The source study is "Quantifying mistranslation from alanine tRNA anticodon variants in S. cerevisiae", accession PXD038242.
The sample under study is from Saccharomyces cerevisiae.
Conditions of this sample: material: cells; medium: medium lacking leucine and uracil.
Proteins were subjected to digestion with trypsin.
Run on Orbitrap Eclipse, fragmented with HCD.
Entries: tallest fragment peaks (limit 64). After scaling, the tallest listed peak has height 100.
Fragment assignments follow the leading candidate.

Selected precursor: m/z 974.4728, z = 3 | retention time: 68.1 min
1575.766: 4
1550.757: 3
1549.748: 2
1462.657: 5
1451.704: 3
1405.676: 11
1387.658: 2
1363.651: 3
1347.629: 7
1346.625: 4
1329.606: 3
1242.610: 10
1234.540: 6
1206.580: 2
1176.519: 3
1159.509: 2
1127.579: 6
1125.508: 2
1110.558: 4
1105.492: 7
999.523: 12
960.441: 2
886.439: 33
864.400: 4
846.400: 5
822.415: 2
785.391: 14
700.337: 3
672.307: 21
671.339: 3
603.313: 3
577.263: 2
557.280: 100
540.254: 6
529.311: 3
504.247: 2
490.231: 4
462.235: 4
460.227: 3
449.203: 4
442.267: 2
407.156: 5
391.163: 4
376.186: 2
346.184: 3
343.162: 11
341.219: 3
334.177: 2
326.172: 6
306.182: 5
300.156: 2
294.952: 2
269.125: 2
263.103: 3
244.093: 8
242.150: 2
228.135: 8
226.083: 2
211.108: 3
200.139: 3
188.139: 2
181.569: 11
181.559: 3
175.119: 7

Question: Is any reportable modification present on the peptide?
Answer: Yes. Mods: acetylation on K11 and acetylation on K12.

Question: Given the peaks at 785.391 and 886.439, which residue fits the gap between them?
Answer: The spacing comes out at 101.048. That corresponds to threonine (T), residue mass 101.048.

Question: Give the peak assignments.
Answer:
175.119	y1
346.184	y3
460.227	y4
557.280	y5
672.307	y6
785.391	y7
886.439	y8
999.523	y9
1127.579	y10
1242.610	y11
1405.676	y12
1575.766	y13
1347.629	y22²⁺
228.135	b2
343.162	b3
490.231	b4
603.313	b5
846.400	b7
960.441	b8
1176.519	b10
1346.625	b11
540.254	y5-NH3
1110.558	y10-NH3
1387.658	y12-H2O
211.108	b2-NH3
700.337	b6-NH3
1329.606	b11-NH3
200.139	a2
462.235	a4
242.150	internal-QL
244.093	internal-QD
263.103	internal-DF
269.125	internal-PNG
306.182	internal-K(ac)Y-CO
326.172	internal-IDP
334.177	internal-K(ac)Y
341.219	internal-K(ac)K(ac)
376.186	internal-DFL
391.163	internal-QDF
407.156	internal-YDQ
442.267	internal-TK(ac)K(ac)
449.203	internal-K(ac)YD
504.247	internal-QDFL
577.263	internal-K(ac)YDQ

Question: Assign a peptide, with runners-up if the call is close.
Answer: VQDFLNENDTK(ac)K(ac)YDQLTIDPNGNR (confidence 90%)

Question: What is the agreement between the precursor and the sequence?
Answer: theoretical_mz=974.4686; error=+4.3 ppm.

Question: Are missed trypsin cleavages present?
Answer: None were missed.

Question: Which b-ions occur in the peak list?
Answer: b2, b3, b4, b5, b7, b8, b10 and b11.

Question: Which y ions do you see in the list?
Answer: y1, y3, y4, y5, y6, y7, y8, y9, y10, y11, y12, y13 and y22.